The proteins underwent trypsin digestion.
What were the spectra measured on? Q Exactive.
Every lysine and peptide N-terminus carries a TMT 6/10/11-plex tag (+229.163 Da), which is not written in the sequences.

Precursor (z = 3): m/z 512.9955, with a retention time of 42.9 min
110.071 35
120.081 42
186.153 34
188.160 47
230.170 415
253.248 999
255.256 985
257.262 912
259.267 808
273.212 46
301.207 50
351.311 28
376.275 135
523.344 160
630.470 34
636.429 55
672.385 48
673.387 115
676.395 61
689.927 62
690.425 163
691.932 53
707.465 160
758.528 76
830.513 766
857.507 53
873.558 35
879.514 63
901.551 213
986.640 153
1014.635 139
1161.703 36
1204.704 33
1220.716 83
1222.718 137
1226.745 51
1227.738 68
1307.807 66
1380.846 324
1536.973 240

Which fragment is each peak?
y1 = 376.28; y2 = 523.34; y3 = 636.43; y4 = 707.47; y6 = 879.51; b1 = 301.21; b4 = 830.51; b5 = 901.55; b6 = 1014.64; b7 = 1161.70; a1 = 273.21; a2 = 630.47; a5 = 873.56; a6 = 986.64; prec = 1536.97; immonium F = 120.08; cleaved tag = 230.17

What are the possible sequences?
AKGDALFK (near certain, 99%)

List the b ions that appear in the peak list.
b1, b4, b5, b6 and b7.

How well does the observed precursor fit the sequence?
The deviation from the calculated m/z of 512.9954 is +0.2 ppm.